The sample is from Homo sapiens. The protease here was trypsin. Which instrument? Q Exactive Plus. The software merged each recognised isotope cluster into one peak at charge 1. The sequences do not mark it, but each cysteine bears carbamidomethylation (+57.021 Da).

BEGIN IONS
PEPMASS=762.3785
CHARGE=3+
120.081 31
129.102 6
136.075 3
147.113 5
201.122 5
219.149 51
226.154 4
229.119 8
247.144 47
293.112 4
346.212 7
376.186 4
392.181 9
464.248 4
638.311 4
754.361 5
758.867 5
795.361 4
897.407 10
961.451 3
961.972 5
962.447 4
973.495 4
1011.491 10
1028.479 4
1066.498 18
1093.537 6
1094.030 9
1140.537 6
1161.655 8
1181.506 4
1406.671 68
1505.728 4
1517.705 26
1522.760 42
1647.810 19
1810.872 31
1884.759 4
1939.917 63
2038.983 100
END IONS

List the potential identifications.
VFVEYIQPKDPTNGQMYQK
Estimated confidence: confident

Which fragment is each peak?
mz,ion
147.113,y1
754.361,y6
1066.498,y9
1406.671,y12
1647.810,y14
1810.872,y15
1939.917,y16
2038.983,y17
1093.537,y18 2+
247.144,b2
346.212,b3
638.311,b5
129.102,y1-H2O
1517.705,y13-NH3
758.867,y13-H2O 2+
961.451,y16-H2O 2+
1011.491,y17-NH3 2+
219.149,a2
201.122,VE-CO internal
226.154,PK internal
229.119,VE internal
293.112,EY internal
376.186,FVE internal
392.181,VEY internal
120.081,imm F
136.075,imm Y
1094.030,y18 2+ iso1